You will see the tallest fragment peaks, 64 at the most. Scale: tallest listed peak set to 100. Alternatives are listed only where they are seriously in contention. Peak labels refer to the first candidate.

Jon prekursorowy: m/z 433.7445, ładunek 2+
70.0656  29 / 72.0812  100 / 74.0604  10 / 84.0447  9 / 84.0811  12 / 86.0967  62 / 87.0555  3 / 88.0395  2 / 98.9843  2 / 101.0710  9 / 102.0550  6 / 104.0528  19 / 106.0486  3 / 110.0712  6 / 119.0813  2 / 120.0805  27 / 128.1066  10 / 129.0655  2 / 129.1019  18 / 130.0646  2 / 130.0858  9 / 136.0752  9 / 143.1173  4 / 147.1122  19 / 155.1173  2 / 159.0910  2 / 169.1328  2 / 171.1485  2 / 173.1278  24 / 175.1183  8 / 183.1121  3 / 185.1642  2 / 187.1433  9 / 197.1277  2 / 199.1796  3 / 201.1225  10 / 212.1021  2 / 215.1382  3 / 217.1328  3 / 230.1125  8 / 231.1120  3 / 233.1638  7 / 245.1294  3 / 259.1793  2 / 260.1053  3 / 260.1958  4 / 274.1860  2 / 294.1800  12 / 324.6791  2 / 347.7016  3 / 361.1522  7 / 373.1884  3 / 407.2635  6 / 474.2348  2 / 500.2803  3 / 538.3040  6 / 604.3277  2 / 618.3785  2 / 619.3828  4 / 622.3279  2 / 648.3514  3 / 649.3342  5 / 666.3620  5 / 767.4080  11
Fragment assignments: 147.1122 -> y1+, 294.1800 -> y2+, 407.2635 -> y3+, 538.3040 -> y4+, 666.3620 -> y5+, 767.4080 -> y6+, 201.1225 -> b2+, 129.1019 -> y1-H2O+, 130.0858 -> y1-NH3+, 649.3342 -> y5-NH3+, 183.1121 -> b2-H2O+, 173.1278 -> a2+, 212.1021 -> int. TQ-H2O, 230.1125 -> int. TQ, 245.1294 -> int. ML, 260.1053 -> int. QM, 361.1522 -> int. TQM, 373.1884 -> int. QML, 474.2348 -> int. TQML, 72.0812 -> imm V, 74.0604 -> imm T, 84.0447 -> imm Q-NH3, 84.0811 -> imm K-NH3, 86.0967 -> imm L/I, 101.0710 -> imm Q, 104.0528 -> imm M, 120.0805 -> imm F
ID: VTQMLFK
Certainty: high, 99%
Runners-up: nothing close
Mods: none
Formula: C40H67N9O10S
Calculated monoisotopic mass: 865.4732 Da
Error: +1.5 ppm
Explained intensity: 72%
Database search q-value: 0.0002
From protein: EKC/KEOPS complex subunit TPRKB (tprkb, A0A671YSS6)
Protein positions: 75-81
Organism: Sparus aurata
Measured neutral mass: 865.474 Da

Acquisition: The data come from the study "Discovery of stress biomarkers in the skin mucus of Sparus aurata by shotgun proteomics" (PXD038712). Species: Sparus aurata. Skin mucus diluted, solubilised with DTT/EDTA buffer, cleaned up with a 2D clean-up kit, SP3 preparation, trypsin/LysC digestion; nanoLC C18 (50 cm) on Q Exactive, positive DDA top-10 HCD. The sample: material: skin mucus; treatment: hypoxia. The enzyme used for digestion was trypsin. Instrument of acquisition: Q Exactive.